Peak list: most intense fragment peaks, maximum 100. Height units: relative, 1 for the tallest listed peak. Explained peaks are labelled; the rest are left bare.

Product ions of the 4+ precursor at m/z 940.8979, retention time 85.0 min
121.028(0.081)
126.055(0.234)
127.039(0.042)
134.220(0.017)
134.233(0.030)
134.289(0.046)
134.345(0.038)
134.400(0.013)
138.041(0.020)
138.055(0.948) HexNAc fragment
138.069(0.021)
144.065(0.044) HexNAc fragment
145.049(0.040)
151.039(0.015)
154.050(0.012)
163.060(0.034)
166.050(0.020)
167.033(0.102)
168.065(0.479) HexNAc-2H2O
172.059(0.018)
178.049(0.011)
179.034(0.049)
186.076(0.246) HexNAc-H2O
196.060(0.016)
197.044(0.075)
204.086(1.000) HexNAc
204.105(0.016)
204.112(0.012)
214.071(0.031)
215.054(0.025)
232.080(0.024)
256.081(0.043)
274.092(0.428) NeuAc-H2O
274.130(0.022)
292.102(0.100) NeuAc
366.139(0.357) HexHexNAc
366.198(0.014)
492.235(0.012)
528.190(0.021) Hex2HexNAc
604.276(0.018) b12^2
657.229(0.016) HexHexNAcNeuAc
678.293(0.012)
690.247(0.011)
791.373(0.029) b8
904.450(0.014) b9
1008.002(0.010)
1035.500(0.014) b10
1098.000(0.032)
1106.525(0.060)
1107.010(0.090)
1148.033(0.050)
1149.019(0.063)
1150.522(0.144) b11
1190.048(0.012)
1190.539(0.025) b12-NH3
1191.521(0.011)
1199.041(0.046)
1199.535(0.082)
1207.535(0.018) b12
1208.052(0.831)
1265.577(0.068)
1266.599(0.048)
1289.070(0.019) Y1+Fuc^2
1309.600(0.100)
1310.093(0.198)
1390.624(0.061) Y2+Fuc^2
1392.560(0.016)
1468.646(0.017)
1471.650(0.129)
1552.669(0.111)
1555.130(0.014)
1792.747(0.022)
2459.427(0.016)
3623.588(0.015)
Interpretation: YRGTAGNALMDGASQLM[Oxidation]GEN[Glycan:HexNAc3Hex3Fuc1NeuAc1]R - 0.90
Theoretical neutral mass: 3759.5609 Da | Precursor error: +0.4 ppm | Cleavages seen: 5 of 20 | Neutral mass: 3759.562 Da | Residues whose order the peaks leave open: Y1-A8, A13-R21

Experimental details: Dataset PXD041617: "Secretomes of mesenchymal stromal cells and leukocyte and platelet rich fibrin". Material from Homo sapiens was analysed. Sample conditions: material: L-PRF conditioned medium; extract: conditioned medium, 3 kDa ultrafiltration. Cleaved with trypsin. Acquisition: HCD on LTQ Orbitrap Elite.